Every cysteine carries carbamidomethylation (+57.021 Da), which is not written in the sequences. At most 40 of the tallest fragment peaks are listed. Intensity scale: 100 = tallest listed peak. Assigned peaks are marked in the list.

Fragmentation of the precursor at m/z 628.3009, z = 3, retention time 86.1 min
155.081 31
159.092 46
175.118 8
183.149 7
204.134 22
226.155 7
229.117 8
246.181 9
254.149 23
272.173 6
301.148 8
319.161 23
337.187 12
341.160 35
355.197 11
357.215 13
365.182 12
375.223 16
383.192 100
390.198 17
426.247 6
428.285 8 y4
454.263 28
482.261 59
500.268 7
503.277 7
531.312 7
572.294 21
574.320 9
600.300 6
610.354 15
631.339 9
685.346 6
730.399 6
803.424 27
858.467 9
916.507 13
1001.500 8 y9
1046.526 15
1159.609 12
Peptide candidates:
- YDDFELVGYESHPAIK (uncertain)

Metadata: Taxonomy: Cupriavidus metallidurans CH34. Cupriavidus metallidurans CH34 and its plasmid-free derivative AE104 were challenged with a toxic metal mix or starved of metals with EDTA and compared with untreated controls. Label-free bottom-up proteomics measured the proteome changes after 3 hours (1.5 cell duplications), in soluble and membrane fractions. Protease for the digest: trypsin. Fragmentation by HCD; spectra measured on Orbitrap Exploris 480.